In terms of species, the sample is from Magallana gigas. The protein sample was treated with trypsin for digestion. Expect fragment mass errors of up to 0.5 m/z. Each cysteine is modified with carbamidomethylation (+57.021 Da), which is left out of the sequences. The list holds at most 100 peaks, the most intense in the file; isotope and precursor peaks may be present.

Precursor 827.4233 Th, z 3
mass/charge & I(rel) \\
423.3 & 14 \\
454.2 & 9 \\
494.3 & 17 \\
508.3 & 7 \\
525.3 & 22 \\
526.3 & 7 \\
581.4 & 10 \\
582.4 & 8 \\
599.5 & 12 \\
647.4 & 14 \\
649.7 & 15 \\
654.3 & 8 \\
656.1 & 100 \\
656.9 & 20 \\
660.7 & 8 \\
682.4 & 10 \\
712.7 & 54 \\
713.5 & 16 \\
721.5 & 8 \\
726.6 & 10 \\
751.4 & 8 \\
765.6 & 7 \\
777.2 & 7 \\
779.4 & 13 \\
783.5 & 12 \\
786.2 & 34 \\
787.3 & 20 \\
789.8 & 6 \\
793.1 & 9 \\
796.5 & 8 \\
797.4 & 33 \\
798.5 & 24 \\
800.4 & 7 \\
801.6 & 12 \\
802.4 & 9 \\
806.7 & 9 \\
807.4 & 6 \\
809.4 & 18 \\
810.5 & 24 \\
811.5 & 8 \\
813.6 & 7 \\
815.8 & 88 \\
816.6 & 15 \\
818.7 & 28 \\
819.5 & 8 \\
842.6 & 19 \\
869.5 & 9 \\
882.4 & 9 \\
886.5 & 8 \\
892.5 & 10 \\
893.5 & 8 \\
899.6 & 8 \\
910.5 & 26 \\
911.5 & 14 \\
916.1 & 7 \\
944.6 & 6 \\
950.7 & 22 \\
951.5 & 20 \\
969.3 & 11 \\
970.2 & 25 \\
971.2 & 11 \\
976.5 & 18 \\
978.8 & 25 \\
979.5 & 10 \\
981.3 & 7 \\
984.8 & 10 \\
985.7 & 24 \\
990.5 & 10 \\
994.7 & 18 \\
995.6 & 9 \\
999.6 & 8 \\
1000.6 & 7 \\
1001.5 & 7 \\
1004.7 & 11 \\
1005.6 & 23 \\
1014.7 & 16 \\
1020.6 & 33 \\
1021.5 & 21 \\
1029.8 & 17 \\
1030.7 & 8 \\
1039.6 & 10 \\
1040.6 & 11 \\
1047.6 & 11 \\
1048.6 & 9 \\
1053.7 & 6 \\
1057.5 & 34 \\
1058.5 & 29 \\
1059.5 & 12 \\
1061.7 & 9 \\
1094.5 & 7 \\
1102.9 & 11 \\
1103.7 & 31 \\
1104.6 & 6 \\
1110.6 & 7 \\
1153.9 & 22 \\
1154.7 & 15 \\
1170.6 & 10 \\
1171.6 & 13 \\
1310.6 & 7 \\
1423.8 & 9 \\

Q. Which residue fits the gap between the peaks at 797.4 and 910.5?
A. It works out to 113.1, which fits leucine or isoleucine (L/I) (residue mass 113.1).

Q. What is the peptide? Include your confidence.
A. {"NPEIAPVM(+15.99)TNNLLFIDTSAFTR": "almost certain"}

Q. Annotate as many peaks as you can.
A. y3+ = 423.3, b4+ = 454.2, y4+ = 494.3, b5-NH3+ = 508.3, b5+ = 525.3, b5+ 13C = 526.3, y5+ = 581.4, b11++ = 599.5, b12++ = 656.1, y6+ = 682.4, b13++ = 712.7, b7+ = 721.5, y7-H2O+ = 779.4, b14++ = 786.2, y7+ = 797.4, b15++ = 842.6, y8-H2O+ = 892.5, y8+ = 910.5, y8+ 13C = 911.5, b17++ = 950.7, b9+ = 969.3, y17++ = 978.8, b19-H2O++ = 1020.6, b19++ = 1029.8, y9+ = 1057.5, y9+ 13C = 1058.5, b21++ = 1153.9, y10+ = 1170.6, b12+ = 1310.6, b13+ = 1423.8

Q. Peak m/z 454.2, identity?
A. The ion b4+ gives the peak at m/z 454.2; it corresponds to the first 4 residues (NPEI), charge 1+.

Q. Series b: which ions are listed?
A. b4, b5, b7, b9, b11, b12, b13, b14, b15, b17, b19 and b21.

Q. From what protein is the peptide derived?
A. 28S ribosomal protein S22, mitochondrial (A0A8W8MUT8), residues 127 to 148 (not unique: other genes encoding it, 2).

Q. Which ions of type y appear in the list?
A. y3, y4, y5, y6, y7, y8, y9, y10 and y17.